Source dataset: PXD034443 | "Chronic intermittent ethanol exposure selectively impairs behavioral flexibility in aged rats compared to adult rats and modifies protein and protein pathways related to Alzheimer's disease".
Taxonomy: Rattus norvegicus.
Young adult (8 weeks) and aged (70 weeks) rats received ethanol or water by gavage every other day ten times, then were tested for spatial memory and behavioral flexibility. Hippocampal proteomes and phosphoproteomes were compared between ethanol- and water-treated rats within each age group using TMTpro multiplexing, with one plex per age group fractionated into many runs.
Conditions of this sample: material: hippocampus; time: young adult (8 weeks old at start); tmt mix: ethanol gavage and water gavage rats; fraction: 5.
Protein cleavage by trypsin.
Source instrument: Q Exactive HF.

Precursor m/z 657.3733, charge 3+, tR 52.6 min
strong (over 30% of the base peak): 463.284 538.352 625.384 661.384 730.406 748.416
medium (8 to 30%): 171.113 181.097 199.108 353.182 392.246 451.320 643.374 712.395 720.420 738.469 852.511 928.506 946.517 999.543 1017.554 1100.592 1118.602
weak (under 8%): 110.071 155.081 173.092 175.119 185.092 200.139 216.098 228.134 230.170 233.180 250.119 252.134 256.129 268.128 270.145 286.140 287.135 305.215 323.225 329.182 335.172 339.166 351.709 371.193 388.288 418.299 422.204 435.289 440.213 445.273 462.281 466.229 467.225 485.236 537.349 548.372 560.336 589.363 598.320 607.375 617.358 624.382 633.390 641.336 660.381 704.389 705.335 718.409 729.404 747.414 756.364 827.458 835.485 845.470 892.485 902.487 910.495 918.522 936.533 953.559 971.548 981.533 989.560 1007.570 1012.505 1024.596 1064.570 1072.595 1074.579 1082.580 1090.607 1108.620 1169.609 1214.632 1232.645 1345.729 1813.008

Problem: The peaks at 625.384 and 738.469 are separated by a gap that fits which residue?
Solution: Between the peaks lies a gap of 113.085, matching leucine or isoleucine (L/I), for which the residue mass is 113.084.

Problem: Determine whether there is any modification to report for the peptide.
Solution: Yes. The peptide carries the following: a TMTpro tag on the N-terminus and a TMTpro tag on K14.

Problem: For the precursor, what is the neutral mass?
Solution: The expression (m/z − 1.00728) × 3 evaluates to 1969.098 Da.

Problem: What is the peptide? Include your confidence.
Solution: (+304.21)-SAPTSPTATNISSK(+304.21)
Probability: 0.99

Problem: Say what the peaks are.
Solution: b5 at 748.42, y3 at 625.38, b5-18 at 730.41, b2 at 463.28, y2 at 538.35, b4 at 661.38, y1 at 451.32, y4 at 738.47, b7 at 946.52, b7-18 at 928.51, int PT-18 at 181.10, b4-18 at 643.37, y5 at 852.51, b8-18 at 999.54, a5 at 720.42, b8 at 1017.55, b9-18 at 1100.59, b1 at 392.25, int PT at 199.11, int PT-28 at 171.11, b9 at 1118.60, int APT-18 at 252.13, int PTS-18 at 268.13, int TN at 216.10, y6 at 953.56, tag ion at 305.22, b11 at 1345.73, int NI-28 at 200.14, a7 at 918.52, y5-17 at 835.49, int PTAT at 371.19, y6-17 at 936.53, int PTATN at 485.24, b10 at 1232.65, int APT at 270.15, y3-18 at 607.38, b6-18 at 827.46, b10-18 at 1214.63, a4 at 633.39, b6 at 845.47, a2 at 435.29, b2-18 at 445.27, b3 at 560.34, int TA-18 at 155.08, int TA at 173.09, a8 at 989.56, y7-17 at 1007.57, int PTATNI at 598.32, y7 at 1024.60, int NI at 228.13, int ATN at 287.14, y8-17 at 1108.62, int TNI at 329.18, int PTS at 286.14, a9 at 1090.61, int SP at 185.09